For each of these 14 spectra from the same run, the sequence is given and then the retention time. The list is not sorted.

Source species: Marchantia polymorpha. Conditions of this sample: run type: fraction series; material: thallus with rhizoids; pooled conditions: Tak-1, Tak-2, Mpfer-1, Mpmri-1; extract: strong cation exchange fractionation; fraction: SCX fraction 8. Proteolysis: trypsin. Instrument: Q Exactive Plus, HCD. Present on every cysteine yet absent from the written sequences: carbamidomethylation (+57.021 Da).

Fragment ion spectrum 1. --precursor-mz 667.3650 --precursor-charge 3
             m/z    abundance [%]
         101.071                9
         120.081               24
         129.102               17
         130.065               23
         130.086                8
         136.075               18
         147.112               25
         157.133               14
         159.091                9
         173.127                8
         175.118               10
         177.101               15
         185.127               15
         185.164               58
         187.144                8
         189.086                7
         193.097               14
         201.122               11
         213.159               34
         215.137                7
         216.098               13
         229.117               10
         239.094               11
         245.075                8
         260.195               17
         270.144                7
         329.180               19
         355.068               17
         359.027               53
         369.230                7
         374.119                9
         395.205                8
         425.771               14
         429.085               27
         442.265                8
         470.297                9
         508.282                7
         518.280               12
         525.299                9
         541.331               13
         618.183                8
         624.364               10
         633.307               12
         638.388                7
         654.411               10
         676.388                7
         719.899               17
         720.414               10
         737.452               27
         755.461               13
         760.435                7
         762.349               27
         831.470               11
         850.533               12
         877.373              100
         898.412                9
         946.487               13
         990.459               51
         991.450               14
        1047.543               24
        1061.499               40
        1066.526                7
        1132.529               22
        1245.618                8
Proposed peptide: VISQLLTLAAIDEDEEIK 99%
Explained peaks:
ion	m/z
imm. Q	101.07
y1-H2O	129.10
y1-NH3	130.09
y1	147.11
internal LA-CO	157.13
internal IS-CO	173.13
internal LA	185.13
a2	185.16
internal LT-CO	187.14
internal IS	201.12
b2	213.16
internal LT	215.14
internal SQ	216.10
internal ID	229.12
internal DE	245.08
y2	260.20
internal ISQ	329.18
internal EDE	374.12
internal ISQL	442.27
y4	518.28
b5	541.33
y5	633.31
b6	654.41
b7-H2O	737.45
b7	755.46
y6	762.35
b8-H2O	850.53
y7	877.37
y8	990.46
y9	1061.50
y10	1132.53
y11	1245.62
tR = 92.7 min

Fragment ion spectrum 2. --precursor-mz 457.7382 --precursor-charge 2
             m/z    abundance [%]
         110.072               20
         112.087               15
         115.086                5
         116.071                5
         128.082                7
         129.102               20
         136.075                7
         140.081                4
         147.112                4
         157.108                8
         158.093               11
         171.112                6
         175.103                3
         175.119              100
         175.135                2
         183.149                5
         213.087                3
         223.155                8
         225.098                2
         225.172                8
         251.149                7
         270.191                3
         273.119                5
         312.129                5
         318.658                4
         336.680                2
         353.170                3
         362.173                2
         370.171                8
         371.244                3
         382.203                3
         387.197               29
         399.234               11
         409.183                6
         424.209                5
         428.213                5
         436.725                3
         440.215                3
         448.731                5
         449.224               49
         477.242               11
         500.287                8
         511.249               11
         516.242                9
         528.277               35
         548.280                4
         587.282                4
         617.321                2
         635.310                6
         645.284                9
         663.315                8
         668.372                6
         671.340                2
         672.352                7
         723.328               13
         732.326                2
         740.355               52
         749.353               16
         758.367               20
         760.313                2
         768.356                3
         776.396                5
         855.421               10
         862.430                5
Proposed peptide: RLEEPDR 99%
Explained peaks:
ion	m/z
imm. R-NH3	112.09
y1-H2O	157.11
y1-NH3	158.09
y1	175.12
internal PD	213.09
b2	270.19
y2-NH3	273.12
b6-NH3(2+)	362.17
y3-NH3	370.17
a3	371.24
b3-NH3	382.20
y3	387.20
b3	399.23
prec-H2O(2+)	448.73
prec-NH3(2+)	449.22
b4-NH3	511.25
y4	516.24
b4	528.28
y5	645.28
b6-NH3	723.33
b6	740.36
y6	758.37
Apparently also in the isolation window: TPSSHINSASSQR, charge 3, m/z 457.89; its peaks: y4 477.24, y5 548.28, y6 635.31, y7 749.35
tR = 11.7 min

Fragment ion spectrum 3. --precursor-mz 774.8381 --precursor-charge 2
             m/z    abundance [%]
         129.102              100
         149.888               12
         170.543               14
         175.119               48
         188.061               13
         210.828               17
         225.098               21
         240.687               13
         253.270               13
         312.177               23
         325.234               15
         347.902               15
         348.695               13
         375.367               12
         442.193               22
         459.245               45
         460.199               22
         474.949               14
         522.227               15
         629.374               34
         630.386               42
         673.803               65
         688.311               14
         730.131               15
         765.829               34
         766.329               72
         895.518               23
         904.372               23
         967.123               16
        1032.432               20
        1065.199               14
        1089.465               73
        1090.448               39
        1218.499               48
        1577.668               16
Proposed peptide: SDKEGQESNDFHR 99%
Explained peaks:
ion	m/z
y1	175.12
y2	312.18
b4-H2O	442.19
y3	459.25
b4	460.20
y11(2+)	673.80
y5	688.31
prec-H2O(2+)	765.83
prec-NH3(2+)	766.33
y7	904.37
y8	1032.43
y9	1089.47
b10	1090.45
y10	1218.50
tR = 12.5 min

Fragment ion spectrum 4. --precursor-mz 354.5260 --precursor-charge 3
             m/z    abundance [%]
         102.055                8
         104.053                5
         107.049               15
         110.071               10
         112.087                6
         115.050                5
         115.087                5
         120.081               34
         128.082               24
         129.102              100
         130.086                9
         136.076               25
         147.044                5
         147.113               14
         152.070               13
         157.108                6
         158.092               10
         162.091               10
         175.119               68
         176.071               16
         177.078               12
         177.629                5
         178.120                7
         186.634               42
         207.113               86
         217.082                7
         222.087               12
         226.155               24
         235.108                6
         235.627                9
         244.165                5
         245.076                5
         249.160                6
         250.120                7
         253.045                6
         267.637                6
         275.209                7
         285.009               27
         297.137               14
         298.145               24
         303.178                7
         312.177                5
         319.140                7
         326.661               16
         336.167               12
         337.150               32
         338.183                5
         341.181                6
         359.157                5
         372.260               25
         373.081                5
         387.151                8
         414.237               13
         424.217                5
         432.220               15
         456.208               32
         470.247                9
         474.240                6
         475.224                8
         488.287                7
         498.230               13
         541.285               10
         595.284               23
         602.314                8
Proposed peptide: SFPKDDPKK 95%
Explained peaks:
ion	m/z
imm. F	120.08
y1-H2O	129.10
y1-NH3	130.09
y1	147.11
y3-NH3(2+)	178.12
y3(2+)	186.63
a2	207.11
b2	235.11
y2	275.21
internal PKD	341.18
internal KDD	359.16
y3	372.26
y7(2+)	414.24
internal PKDD	456.21
y5	602.31
tR = 8.2 min

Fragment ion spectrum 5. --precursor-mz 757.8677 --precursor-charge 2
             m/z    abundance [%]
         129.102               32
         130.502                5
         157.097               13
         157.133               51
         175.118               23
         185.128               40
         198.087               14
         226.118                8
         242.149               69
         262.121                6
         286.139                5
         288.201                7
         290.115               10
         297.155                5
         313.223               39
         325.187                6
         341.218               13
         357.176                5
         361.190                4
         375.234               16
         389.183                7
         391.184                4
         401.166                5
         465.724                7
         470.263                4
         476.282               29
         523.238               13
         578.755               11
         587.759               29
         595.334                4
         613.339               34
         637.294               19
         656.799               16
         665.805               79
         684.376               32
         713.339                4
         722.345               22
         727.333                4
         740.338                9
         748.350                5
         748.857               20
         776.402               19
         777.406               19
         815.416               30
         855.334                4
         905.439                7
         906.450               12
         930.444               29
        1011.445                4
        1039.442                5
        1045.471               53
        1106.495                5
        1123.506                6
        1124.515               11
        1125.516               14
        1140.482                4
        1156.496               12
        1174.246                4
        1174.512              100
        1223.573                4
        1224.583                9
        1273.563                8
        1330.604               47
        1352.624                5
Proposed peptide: ALGVEDDMAHTSIR 99%
Explained peaks:
ion	m/z
internal GV-CO	129.10
internal GV	157.10
a2	157.13
y1	175.12
b2	185.13
b3	242.15
internal GVE	286.14
y2	288.20
a4	313.22
b4	341.22
y3	375.23
internal GVED	401.17
y8(2+)	465.72
b5	470.26
y4	476.28
y9(2+)	523.24
y10-H2O(2+)	578.76
y10(2+)	587.76
y5-H2O	595.33
y5	613.34
y11(2+)	637.29
y12-H2O(2+)	656.80
y12(2+)	665.81
y6	684.38
y13-H2O(2+)	713.34
y13(2+)	722.35
prec-H2O(2+)	748.86
y7	815.42
y8	930.44
b10	1039.44
y9	1045.47
y10-H2O	1156.50
y10	1174.51
y12	1330.60
tR = 56.1 min

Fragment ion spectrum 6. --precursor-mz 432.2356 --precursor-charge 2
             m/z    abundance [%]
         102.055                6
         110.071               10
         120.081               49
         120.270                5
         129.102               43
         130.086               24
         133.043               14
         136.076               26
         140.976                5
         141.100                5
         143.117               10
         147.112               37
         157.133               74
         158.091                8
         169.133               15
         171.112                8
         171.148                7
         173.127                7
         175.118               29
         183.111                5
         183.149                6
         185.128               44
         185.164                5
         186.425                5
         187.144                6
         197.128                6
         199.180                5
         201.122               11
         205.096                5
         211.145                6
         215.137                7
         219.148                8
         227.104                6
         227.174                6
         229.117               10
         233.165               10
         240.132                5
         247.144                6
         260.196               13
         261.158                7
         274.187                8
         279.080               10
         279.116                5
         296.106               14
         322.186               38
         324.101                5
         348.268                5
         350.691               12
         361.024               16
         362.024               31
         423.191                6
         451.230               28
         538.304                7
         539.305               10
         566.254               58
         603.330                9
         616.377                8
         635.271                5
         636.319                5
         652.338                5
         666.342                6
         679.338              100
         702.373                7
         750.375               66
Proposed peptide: LAIDEFR 99%
Explained peaks:
ion	m/z
imm. E	102.06
imm. F	120.08
a2	157.13
y1-NH3	158.09
y1	175.12
b2	185.13
internal ID-CO	201.12
internal ID	229.12
y2	322.19
y3	451.23
y4	566.25
y5	679.34
y6	750.38
tR = 63.3 min

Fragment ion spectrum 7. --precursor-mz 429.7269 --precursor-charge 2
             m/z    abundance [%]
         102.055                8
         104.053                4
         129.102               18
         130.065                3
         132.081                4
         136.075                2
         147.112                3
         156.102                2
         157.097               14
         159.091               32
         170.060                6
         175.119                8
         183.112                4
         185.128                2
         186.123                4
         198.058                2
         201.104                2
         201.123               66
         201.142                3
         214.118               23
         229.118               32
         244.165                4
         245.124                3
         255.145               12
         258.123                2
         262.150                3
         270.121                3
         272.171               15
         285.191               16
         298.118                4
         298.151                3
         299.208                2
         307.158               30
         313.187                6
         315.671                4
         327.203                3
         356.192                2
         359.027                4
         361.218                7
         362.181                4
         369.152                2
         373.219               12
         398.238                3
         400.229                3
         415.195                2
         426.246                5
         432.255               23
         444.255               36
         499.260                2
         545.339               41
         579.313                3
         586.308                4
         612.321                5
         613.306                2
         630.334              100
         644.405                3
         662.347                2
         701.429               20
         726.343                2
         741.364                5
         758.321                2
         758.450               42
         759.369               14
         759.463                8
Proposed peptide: VEWATPR 99%
Explained peaks:
ion	m/z
imm. E	102.06
imm. W	159.09
y1	175.12
a2	201.12
y4-NH3(2+)	214.12
b2	229.12
y2-NH3	255.15
internal WA	258.12
y2	272.17
y5-NH3(2+)	307.16
y5(2+)	315.67
y3-NH3	356.19
y3	373.22
b3	415.20
y4-H2O	426.25
y4	444.26
y5-H2O	612.32
y5-NH3	613.31
y5	630.33
y6-H2O	741.36
y6	759.37
Apparently also in the isolation window: VGGVLAVSR, charge 2, m/z 429.26; its peaks: b2 157.10, y2 262.15, b4 313.19, y3 361.22, y4 432.26, y5 545.34, y6 644.41, y7 701.43, y8 758.45
tR = 41.5 min

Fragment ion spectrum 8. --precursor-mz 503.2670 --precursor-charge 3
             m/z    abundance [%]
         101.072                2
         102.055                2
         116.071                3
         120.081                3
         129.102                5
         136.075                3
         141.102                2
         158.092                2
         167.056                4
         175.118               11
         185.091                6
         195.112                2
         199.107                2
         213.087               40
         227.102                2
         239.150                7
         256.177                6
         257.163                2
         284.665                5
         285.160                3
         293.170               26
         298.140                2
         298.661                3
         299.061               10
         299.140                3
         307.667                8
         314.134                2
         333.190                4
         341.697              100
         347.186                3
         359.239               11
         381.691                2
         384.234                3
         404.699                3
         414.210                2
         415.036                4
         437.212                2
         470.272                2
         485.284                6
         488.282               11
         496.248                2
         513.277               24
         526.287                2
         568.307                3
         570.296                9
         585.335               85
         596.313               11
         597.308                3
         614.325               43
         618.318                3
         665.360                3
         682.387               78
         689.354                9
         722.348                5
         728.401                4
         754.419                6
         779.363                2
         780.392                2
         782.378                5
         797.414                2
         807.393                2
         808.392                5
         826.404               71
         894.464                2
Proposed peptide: VRQETPDPPEALR 99%
Explained peaks:
ion	m/z
imm. Q	101.07
imm. E	102.06
b2-NH3(2+)	120.08
y1-NH3	158.09
y1	175.12
internal PD-CO	185.09
internal PP	195.11
internal TP	199.11
internal PD	213.09
internal PE	227.10
b2-NH3	239.15
b2	256.18
y5(2+)	293.17
internal PEA	298.14
b5-H2O(2+)	298.66
b5(2+)	307.67
internal TPD	314.13
y6(2+)	341.70
b6-H2O(2+)	347.19
y3	359.24
b3	384.23
b7-H2O(2+)	404.70
internal RQE	414.21
y4-H2O	470.27
a4	485.28
y4	488.28
b4-NH3	496.25
b4	513.28
y5-NH3	568.31
y5	585.34
b5-H2O	596.31
b5	614.33
y6-NH3	665.36
y6	682.39
y7-NH3	780.39
y7	797.41
b7-H2O	808.39
b7	826.40
y8	894.46
tR = 40.8 min

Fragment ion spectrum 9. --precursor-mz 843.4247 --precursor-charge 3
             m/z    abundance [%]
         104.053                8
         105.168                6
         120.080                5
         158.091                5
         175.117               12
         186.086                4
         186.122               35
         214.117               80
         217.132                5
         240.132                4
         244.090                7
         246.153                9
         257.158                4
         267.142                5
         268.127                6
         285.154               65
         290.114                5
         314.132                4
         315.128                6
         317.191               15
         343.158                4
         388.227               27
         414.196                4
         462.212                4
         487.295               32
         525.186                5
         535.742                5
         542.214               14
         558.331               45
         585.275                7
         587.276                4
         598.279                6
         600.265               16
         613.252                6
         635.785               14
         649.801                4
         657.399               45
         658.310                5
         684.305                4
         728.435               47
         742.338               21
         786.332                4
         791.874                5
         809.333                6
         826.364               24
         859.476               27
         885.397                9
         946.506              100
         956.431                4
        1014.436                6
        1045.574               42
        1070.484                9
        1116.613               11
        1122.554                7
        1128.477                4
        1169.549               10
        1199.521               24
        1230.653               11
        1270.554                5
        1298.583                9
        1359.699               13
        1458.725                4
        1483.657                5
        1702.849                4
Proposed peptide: NVAPSEGGNPFVENAVSMAVAVAAAR 99%
Explained peaks:
ion	m/z
imm. M	104.05
imm. F	120.08
y1-NH3	158.09
y1	175.12
internal NA	186.09
a2	186.12
b2	214.12
internal EN	244.09
y2	246.15
a3	257.16
b3-H2O	267.14
b3-NH3	268.13
b3	285.15
internal SMA	290.11
internal PSE	314.13
internal ENA	315.13
y3	317.19
internal VEN	343.16
y4	388.23
internal VENA	414.20
y5	487.30
internal PSEGGN	542.21
y6	558.33
internal PFVEN	587.28
b6	598.28
y7	657.40
internal PFVENA	658.31
y8	728.44
b9-NH3	809.33
b9	826.36
y9	859.48
y10	946.51
y11	1045.57
b11	1070.48
y12	1116.61
y23(2+)	1122.55
b12	1169.55
y13	1230.65
b13	1298.58
y14	1359.70
b15	1483.66
tR = 98.5 min

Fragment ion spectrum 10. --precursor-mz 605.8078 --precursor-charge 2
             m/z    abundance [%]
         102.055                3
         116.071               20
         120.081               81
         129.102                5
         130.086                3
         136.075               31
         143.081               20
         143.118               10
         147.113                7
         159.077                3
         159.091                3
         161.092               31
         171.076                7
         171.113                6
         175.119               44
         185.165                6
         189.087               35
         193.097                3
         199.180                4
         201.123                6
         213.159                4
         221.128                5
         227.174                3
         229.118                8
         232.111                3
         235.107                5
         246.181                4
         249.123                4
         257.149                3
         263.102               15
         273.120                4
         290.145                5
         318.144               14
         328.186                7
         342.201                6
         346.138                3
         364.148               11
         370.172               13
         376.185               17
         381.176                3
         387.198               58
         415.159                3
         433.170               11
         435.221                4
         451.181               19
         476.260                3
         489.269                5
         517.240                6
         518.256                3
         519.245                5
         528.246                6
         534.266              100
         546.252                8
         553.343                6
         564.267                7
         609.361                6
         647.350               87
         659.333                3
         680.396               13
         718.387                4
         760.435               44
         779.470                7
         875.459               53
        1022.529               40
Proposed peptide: STFDLLFPDR 99%
Explained peaks:
ion	m/z
imm. F	120.08
a2	161.09
b2-H2O	171.08
y1	175.12
b2	189.09
internal LL-CO	199.18
internal DL-CO	201.12
internal TF-CO	221.13
internal LL	227.17
internal DL	229.12
internal FD-CO	235.11
internal TF	249.12
internal FD	263.10
y2-NH3	273.12
y2	290.15
b3-H2O	318.14
internal DLL	342.20
internal TFD-H2O	346.14
internal TFD	364.15
y3-NH3	370.17
internal FDL	376.19
y3	387.20
b4-H2O	433.17
b4	451.18
internal FDLL	489.27
y4-NH3	517.24
y4	534.27
b5-H2O	546.25
b5	564.27
y5	647.35
b6-H2O	659.33
y6	760.44
y7	875.46
y8	1022.53
tR = 86.7 min

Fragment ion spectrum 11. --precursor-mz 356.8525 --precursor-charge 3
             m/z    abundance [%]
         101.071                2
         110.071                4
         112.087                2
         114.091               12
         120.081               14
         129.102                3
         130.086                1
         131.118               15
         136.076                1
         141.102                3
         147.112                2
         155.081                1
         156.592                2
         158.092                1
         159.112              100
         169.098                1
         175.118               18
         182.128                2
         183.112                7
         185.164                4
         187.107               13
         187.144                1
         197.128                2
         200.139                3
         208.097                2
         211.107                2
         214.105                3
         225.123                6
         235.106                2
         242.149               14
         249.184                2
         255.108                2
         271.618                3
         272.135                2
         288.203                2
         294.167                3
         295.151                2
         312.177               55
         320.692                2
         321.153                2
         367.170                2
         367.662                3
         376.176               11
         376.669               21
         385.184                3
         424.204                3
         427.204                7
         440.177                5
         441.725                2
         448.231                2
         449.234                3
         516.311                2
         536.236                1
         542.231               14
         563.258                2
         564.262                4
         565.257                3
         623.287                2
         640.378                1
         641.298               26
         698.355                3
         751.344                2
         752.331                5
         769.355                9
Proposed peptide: SVIQVDDHR 99%
Explained peaks:
ion	m/z
imm. Q	101.07
imm. H	110.07
imm. R-NH3	112.09
y2(2+)	156.59
y1-NH3	158.09
a2	159.11
b2-H2O	169.10
y1	175.12
b2	187.11
y3(2+)	214.11
internal IQ	242.15
y4(2+)	271.62
y2-H2O	294.17
y2-NH3	295.15
y2	312.18
y5(2+)	321.15
y6-H2O(2+)	376.18
y6-NH3(2+)	376.67
y6(2+)	385.18
y3	427.20
y7(2+)	441.73
y4	542.23
y5-H2O	623.29
y5	641.30
y6-H2O	751.34
y6-NH3	752.33
y6	769.36
tR = 28.0 min

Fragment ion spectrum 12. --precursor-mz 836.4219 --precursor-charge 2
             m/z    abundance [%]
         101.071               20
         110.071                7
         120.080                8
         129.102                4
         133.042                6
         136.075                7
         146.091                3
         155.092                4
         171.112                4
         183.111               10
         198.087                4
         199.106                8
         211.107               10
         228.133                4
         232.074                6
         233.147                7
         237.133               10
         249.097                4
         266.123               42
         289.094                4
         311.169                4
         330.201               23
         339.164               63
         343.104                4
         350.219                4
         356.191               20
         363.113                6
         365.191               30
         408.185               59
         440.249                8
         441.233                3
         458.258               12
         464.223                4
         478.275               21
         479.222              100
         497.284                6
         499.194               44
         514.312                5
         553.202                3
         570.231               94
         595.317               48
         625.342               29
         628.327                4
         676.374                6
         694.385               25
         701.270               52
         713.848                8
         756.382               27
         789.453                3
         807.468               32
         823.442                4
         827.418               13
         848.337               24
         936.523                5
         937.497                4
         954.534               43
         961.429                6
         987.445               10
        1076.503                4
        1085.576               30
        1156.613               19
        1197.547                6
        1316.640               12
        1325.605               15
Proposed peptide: QVQCAMFIVHQPTL 99%
Explained peaks:
ion	m/z
a1	101.07
imm. H	110.07
imm. F	120.08
imm. C(cam)	133.04
internal PT-CO	171.11
internal PT	199.11
b2-NH3	211.11
b2	228.13
internal CA	232.07
y2	233.15
internal VH	237.13
internal HQ	266.12
internal QC	289.09
y3	330.20
b3-NH3	339.16
internal IVH	350.22
b3	356.19
internal CAM	363.11
internal VHQ	365.19
y4-H2O	440.25
y4-NH3	441.23
y4	458.26
internal HQPT	464.22
internal IVHQ	478.28
internal FIVH	497.28
b4-NH3	499.19
b5-NH3	570.23
y5	595.32
y6-H2O	676.37
y6	694.39
b6-NH3	701.27
y12-H2O(2+)	713.85
y7-H2O	789.45
y7	807.47
prec-H2O(2+)	827.42
b7-NH3	848.34
y8-H2O	936.52
y8	954.53
b8-NH3	961.43
y9	1085.58
y10	1156.61
b10-NH3	1197.55
y11	1316.64
b11-NH3	1325.61
tR = 93.1 min

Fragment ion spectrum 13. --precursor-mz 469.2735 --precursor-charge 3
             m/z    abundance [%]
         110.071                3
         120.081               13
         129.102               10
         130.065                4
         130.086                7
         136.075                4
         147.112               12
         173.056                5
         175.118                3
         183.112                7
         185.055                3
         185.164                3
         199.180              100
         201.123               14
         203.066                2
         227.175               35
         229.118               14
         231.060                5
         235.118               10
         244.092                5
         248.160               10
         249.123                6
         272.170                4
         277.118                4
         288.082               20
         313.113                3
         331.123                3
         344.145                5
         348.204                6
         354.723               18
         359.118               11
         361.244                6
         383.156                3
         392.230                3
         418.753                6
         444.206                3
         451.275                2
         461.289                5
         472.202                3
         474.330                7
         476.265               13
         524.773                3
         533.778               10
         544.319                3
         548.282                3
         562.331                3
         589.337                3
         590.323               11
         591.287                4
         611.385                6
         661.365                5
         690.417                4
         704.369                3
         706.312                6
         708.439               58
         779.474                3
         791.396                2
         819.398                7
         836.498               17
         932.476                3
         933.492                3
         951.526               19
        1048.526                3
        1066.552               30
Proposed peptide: ILLDDGAPHLLTK 99%
Explained peaks:
ion	m/z
imm. H	110.07
y1-H2O	129.10
y1-NH3	130.09
y1	147.11
internal DG	173.06
a2	199.18
internal LD-CO	201.12
internal DD-CO	203.07
b2	227.18
internal LD	229.12
internal DD	231.06
internal PH	235.12
internal DGA	244.09
y2	248.16
internal DDG	288.08
internal LDD	344.15
internal PHL	348.20
y6(2+)	354.72
internal DDGA	359.12
y3	361.24
y8(2+)	418.75
internal PHLL	461.29
y4	474.33
y9(2+)	476.27
y10-H2O(2+)	524.77
y10(2+)	533.78
internal PHLLT	562.33
y11(2+)	590.32
y5	611.39
y6	708.44
y7	779.47
y8	836.50
b9	932.48
y9	951.53
y10	1066.55
tR = 74.6 min

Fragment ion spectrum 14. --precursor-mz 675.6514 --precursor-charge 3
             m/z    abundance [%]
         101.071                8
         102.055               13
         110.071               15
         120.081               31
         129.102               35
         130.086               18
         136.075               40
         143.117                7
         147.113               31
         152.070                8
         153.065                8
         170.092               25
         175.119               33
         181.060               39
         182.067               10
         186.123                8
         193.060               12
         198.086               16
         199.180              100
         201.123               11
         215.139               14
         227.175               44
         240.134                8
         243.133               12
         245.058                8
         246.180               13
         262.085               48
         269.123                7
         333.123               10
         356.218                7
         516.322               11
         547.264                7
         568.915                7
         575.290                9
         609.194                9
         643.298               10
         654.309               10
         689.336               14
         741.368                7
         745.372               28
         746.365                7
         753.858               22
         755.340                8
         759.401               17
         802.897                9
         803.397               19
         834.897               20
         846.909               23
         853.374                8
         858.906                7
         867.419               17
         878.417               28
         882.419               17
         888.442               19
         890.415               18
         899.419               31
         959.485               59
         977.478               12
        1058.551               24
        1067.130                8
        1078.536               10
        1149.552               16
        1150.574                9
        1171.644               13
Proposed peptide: NM(ox)ASVEEVATVHNMSYVK 99%
Explained peaks:
ion	m/z
imm. E	102.06
imm. H	110.07
y1-H2O	129.10
y1-NH3	130.09
imm. Y	136.08
y1	147.11
b2-CH4SO	198.09
b2-NH3	245.06
y2	246.18
b2	262.09
b3-CH4SO	269.12
b3	333.12
y10(2+)	575.29
y12(2+)	689.34
y6	741.37
y13(2+)	753.86
y14(2+)	803.40
y15(2+)	846.91
y7	878.42
y16(2+)	882.42
y8-H2O	959.49
y8	977.48
y9	1078.54
y10	1149.55
tR = 63.8 min